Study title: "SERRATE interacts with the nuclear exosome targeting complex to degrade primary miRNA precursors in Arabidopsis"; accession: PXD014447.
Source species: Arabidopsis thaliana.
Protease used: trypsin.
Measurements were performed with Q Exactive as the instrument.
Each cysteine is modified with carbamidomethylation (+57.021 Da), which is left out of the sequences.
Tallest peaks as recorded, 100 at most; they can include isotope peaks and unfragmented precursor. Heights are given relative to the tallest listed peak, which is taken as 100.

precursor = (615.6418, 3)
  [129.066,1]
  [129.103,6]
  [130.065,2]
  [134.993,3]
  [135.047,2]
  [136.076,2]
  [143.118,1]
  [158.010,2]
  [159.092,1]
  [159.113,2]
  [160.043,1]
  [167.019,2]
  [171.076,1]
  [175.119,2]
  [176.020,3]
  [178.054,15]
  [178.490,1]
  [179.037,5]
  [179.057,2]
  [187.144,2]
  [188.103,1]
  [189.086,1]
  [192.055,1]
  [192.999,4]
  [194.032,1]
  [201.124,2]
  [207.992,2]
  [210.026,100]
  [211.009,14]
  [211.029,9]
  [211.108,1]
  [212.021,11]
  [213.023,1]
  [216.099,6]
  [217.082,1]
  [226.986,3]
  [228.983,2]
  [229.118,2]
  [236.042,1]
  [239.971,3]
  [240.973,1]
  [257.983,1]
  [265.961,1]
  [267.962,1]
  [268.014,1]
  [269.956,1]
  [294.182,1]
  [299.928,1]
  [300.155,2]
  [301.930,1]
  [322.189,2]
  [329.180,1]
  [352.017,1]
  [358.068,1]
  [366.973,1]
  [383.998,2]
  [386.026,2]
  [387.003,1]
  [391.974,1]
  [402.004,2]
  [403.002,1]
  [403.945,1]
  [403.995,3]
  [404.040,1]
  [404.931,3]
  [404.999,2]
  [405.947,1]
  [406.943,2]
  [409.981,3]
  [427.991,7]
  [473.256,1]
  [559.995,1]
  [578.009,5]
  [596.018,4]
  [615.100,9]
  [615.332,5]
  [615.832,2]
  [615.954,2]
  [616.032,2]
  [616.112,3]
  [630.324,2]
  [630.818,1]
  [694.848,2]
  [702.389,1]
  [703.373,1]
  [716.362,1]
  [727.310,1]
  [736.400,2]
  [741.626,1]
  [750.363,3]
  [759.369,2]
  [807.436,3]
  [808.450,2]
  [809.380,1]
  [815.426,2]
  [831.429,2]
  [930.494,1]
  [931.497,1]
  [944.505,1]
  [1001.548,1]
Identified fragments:
y1 +R: 175.119
y2 +F: 322.189
y6: 736.400
y7 +A: 807.436
y8 +H: 944.505
y11²⁺ +SDL: 630.324
y12²⁺ +E: 694.848
y14²⁺ +IQ: 815.426
b2 +TN: 216.099
b3 +I: 329.180
y13-NH3²⁺: 750.363
a2: 188.103
Candidate: TNIQESDLHATALEFR, probability 0.90
Modified residues: none | Elemental formula: C79H125N23O28 | Theoretical neutral mass: 1843.9064 Da | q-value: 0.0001 | From protein: Tricyclene synthase, chloroplastic (TPS10, Q9ZUH4)